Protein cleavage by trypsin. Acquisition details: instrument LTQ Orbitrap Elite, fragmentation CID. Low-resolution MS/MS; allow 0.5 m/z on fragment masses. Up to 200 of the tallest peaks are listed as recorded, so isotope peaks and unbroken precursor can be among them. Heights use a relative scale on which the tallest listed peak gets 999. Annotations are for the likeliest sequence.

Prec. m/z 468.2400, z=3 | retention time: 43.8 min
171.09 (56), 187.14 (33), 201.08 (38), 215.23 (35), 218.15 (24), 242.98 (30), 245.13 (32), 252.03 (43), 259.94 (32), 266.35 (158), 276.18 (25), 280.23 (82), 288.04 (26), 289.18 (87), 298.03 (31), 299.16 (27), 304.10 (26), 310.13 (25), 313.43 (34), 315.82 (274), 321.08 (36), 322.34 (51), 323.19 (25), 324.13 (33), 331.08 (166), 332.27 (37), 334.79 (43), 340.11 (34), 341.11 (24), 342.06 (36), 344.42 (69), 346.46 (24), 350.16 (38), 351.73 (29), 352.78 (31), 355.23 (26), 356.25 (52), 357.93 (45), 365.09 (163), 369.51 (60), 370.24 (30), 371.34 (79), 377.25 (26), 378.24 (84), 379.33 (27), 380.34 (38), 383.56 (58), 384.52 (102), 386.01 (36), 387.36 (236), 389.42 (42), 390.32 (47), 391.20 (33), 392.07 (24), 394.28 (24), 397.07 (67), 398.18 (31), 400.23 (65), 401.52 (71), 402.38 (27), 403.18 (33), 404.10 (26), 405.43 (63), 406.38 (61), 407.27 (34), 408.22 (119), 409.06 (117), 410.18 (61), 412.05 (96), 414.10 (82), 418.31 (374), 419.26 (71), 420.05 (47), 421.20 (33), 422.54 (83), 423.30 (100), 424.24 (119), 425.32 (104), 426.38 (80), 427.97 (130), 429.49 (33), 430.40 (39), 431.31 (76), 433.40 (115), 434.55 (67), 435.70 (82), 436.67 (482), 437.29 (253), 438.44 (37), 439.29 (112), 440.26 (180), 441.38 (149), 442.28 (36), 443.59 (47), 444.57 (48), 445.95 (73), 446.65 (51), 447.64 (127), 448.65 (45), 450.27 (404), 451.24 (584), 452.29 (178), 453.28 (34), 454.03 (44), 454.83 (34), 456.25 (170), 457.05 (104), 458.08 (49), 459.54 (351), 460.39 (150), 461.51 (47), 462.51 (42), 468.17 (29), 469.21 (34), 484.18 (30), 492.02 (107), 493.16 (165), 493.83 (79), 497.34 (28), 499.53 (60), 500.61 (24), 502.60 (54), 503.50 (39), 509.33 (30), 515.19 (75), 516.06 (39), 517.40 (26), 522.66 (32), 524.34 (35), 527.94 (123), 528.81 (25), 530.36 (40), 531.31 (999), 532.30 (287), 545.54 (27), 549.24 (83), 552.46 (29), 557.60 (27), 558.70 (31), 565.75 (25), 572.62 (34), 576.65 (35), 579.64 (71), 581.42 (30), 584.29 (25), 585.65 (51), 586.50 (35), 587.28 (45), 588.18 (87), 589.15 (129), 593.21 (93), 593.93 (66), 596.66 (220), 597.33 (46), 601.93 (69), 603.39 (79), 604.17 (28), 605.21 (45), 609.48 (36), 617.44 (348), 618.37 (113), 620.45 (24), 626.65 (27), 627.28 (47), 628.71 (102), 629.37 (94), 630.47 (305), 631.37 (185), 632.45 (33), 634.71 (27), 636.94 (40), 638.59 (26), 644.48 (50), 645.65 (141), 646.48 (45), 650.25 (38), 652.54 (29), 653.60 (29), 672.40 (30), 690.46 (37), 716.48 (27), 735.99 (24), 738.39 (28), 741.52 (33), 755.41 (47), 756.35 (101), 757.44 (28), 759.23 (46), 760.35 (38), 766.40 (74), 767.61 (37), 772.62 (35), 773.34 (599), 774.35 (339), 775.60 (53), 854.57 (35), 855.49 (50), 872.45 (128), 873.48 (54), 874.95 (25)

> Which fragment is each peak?
y3+ +AAK = 289.18 | y4+ +E = 418.31 | y5+ +I = 531.31 | y5++ = 266.35 | y6+ +V = 630.47 | y6++ = 315.82 | y12++ = 645.65 | b7+ = 773.34 | b7++ = 387.36 | b8+ +V = 872.45 | b8++ = 436.67 | y4+ 13C = 419.26 | y5+ 13C = 532.30 | b7+ 13C = 774.35 | b8+ 13C = 873.48

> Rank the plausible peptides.
LNATDEEVIEAAK (99%)

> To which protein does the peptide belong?
ABC transporter multidrug-family ATP-binding/permease (SAMEA1402366_01021, A0AB74R0Y3), residues 467 to 479; it is shared, with other genes numbering 3.

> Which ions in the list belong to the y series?
y3, y4, y5, y6 and y12.

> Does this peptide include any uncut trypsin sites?
Missed sites: 0.

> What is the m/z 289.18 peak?
Ion: y3+. m/z: 289.18. Corresponds to the last 3 residues (AAK), charge 1+.